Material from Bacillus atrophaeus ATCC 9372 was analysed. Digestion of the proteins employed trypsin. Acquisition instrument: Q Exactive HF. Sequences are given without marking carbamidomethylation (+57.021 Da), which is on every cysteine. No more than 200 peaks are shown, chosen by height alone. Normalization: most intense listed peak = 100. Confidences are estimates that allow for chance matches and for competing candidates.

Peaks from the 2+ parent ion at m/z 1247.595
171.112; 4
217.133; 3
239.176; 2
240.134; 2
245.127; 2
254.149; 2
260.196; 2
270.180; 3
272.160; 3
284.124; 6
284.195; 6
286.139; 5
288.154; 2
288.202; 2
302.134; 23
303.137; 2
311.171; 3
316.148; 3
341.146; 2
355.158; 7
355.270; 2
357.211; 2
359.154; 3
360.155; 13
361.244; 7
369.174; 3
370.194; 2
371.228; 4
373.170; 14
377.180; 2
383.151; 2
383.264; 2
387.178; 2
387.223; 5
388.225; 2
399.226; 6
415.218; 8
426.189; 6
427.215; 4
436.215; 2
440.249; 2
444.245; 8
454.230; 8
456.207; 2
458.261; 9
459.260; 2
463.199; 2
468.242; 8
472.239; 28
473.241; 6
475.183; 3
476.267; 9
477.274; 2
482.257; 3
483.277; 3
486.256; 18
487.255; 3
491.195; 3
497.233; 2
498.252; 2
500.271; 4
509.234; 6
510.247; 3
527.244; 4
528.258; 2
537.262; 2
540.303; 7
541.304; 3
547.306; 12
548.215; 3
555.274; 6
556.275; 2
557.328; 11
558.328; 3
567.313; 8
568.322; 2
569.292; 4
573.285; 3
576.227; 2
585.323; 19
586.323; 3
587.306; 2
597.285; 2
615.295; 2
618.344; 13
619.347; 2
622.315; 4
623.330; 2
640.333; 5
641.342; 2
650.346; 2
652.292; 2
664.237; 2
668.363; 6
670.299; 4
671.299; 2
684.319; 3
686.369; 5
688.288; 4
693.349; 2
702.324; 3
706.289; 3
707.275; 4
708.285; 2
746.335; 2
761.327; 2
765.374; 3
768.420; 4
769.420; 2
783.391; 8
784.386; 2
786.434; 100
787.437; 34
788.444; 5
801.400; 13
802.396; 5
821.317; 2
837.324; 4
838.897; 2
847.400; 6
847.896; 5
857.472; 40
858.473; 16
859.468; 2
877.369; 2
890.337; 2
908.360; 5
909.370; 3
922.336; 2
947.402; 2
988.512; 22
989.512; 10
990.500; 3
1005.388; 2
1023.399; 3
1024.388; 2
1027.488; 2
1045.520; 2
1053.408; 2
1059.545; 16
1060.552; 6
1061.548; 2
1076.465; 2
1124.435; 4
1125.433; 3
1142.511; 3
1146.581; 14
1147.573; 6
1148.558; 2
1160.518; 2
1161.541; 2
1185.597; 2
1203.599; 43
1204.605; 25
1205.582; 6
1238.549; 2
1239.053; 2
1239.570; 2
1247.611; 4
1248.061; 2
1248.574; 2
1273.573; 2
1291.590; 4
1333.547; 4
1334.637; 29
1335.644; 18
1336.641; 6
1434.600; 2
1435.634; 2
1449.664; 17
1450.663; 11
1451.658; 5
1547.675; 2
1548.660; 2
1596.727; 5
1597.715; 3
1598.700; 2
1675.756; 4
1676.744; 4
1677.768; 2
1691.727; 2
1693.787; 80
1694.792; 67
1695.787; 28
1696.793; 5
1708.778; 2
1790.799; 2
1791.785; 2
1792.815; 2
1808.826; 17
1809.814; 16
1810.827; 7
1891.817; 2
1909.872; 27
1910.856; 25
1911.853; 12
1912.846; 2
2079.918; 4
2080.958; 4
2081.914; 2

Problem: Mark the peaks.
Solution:
- 260.196: y2
- 361.244: y3
- 476.267: y4
- 547.306: y5
- 618.344: y6
- 786.434: y8
- 857.472: y9
- 988.512: y10
- 1059.545: y11
- 1146.581: y12
- 1203.599: y13
- 1334.637: y14
- 1449.664: y15
- 1596.727: y16
- 1693.787: y17
- 847.400: y17++
- 1808.826: y18
- 1909.872: y19
- 302.134: b3
- 415.218: b4
- 472.239: b5
- 585.323: b6
- 686.369: b7
- 801.400: b8
- 1045.520: b10
- 1291.590: b12
- 1435.634: b14
- 458.261: y4-H2O
- 768.420: y8-H2O
- 1185.597: y13-H2O
- 1790.799: y18-H2O
- 1791.785: y18-NH3
- 284.124: b3-H2O
- 454.230: b5-H2O
- 567.313: b6-H2O
- 668.363: b7-H2O
- 783.391: b8-H2O
- 1273.573: b12-H2O
- 387.223: a4
- 444.245: a5
- 557.328: a6
- 171.112: int LG
- 217.133: int PF-CO
- 240.134: int APA
- 245.127: int PF
- 254.149: int GIT-H2O
- 272.160: int GIT
- 284.195: int LGI
- 286.139: int DLG
- 311.171: int APAA
- 316.148: int SDL
- 359.154: int AADT
- 360.155: int DPF
- 373.170: int SDLG
- 399.226: int DLGI
- 427.215: int ITDP
- 475.183: int DPFD
- 491.195: int PFDM
- 527.244: int PAAADT
- 548.215: int PFDMG
- 303.137: b3 13C
- 388.225: a4 13C
- 459.260: y4-H2O 13C
- 473.241: b5 13C
- 477.274: y4 13C
- 558.328: a6 13C
- 568.322: b6-H2O 13C
- 586.323: b6 13C
- 619.347: y6 13C
- 769.420: y8-H2O 13C
- 787.437: y8 13C
- 788.444: y8 13C2
- 802.396: b8 13C
- 847.896: y17++ 13C
- 858.473: y9 13C
- 989.512: y10 13C
- 1060.552: y11 13C
- 1061.548: y11 13C2
- 1204.605: y13 13C
- 1335.644: y14 13C
- 1336.641: y14 13C2
- 1450.663: y15 13C
- 1451.658: y15 13C2
- 1694.792: y17 13C
- 1695.787: y17 13C2
- 1696.793: y17 13C3
- 1809.814: y18 13C
- 1810.827: y18 13C2

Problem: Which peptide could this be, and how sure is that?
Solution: VSDLGITDPFDMGSAMAPAAADTIK
Confidence: 99%
Other possibilities: none found

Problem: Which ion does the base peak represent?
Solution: That's y8 at m/z 786.434, in other words the last 8 residues (PAAADTIK), charge 1+.

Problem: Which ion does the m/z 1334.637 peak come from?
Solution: m/z 1334.637, ion y14, the last 14 residues (MGSAMAPAAADTIK), charge 1+.

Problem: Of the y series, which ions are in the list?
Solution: y2, y3, y4, y5, y6, y8, y9, y10, y11, y12, y13, y14, y15, y16, y17, y18 and y19.

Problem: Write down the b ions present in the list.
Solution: b3, b4, b5, b6, b7, b8, b10, b12 and b14.